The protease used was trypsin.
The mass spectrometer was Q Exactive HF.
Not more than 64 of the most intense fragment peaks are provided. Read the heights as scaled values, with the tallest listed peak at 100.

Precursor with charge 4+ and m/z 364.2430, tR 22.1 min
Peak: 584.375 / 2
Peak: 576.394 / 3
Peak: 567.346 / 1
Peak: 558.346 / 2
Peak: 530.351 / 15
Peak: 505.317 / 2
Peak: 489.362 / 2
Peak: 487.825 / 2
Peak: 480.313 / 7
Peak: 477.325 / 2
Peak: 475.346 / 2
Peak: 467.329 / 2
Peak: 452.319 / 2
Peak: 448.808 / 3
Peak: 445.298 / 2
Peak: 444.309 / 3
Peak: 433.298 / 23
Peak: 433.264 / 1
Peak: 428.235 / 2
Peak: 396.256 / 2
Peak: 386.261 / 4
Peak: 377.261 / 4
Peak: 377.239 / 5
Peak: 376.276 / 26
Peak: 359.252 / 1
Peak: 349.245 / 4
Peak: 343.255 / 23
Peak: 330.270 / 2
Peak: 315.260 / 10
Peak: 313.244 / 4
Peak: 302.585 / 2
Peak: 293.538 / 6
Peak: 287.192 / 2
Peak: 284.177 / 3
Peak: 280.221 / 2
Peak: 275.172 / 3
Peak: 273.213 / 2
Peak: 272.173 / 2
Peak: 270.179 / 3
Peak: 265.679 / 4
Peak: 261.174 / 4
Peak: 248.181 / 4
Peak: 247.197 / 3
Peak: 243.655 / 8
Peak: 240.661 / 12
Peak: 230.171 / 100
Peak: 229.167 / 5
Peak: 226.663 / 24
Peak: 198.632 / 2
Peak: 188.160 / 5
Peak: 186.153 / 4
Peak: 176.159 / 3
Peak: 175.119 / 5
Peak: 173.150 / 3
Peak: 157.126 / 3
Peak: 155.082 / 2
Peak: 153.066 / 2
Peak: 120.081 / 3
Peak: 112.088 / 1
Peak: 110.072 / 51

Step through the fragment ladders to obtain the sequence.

The precursor's neutral mass is 1452.943 Da, given m/z 364.2430 and charge 4+.

y series, read from the C-terminus, beginning at water plus a proton (19.018):
y1 376.276: +357.258 = K(+229.16)
y2 433.298: +57.022 = G
y3 530.351: +97.053 = P
Final y -> MH+: 923.60 = residues left unassigned

Starting from a proton (1.007), the b series reads from the N-terminus:
b1 343.255: +342.248 = L/I with the terminal +229.16
b2 480.313: +137.058 = H
b3 567.346: +87.033 = S

Between the cleavages of b 567.346 and y 530.351, by the precursor mass: 357.26 = K(+229.16)

The spectrum matches (tmt)-LHSK(tmt)PGK(tmt), whose calculated mass is 1452.939 Da. These steps cannot tell L from I.

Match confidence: 99%
Identified fragments: y1 (376.276), y2 (433.298), y3 (530.351), y3++ (265.679), y4++ (444.309), y5++ (487.825), b1 (343.255), b2 (480.313), b2++ (240.661), b3 (567.346), b3++ (284.177), y1-NH3 (359.252), b3-H2O++ (275.172), a1 (315.260), a2 (452.319), int(PG) (155.082), int(SK(tmt)) (445.298), imm. H (110.072), cleaved tag (230.171)